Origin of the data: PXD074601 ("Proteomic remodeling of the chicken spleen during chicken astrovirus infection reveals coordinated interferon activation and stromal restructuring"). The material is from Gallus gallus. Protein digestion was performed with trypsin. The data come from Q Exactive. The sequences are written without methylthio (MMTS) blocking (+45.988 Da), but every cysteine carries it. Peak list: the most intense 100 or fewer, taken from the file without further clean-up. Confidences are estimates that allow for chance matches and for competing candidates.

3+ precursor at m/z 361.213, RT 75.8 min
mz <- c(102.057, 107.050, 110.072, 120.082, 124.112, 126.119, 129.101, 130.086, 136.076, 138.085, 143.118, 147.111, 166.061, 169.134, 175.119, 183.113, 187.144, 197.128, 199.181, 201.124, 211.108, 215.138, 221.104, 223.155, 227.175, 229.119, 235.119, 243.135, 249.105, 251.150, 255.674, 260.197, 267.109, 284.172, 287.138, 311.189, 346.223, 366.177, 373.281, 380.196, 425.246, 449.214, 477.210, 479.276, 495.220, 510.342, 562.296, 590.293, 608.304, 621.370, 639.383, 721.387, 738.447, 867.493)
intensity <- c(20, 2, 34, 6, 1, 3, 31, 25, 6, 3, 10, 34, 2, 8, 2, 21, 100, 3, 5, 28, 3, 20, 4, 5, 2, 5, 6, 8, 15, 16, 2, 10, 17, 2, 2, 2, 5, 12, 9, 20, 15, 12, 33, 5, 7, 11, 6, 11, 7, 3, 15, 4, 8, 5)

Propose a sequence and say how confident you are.
TLEVEHLLK (high)

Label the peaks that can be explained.
147.111 (y(1)), 260.197 (y(2)), 373.281 (y(3)), 187.144 (y(3)^2), 510.342 (y(4)), 255.674 (y(4)^2), 639.383 (y(5)), 738.447 (y(6)), 867.493 (y(7)), 215.138 (b(2)), 129.101 (y(1)-18), 130.086 (y(1)-17), 621.370 (y(5)-18), 311.189 (y(5)-18^2), 197.128 (b(2)-18), 199.181 (internal LL-28), 201.124 (internal EV-28), 211.108 (internal EV-18), 223.155 (internal HL-28), 227.175 (internal LL), 229.119 (internal EV), 243.135 (internal LE), 251.150 (internal HL), 267.109 (internal EH), 366.177 (internal VEH), 380.196 (internal EHL), 495.220 (internal EVEH), 102.057 (imm E), 110.072 (imm H)

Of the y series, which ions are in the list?
y1, y2, y3, y4, y5, y6 and y7.

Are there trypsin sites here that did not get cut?
None.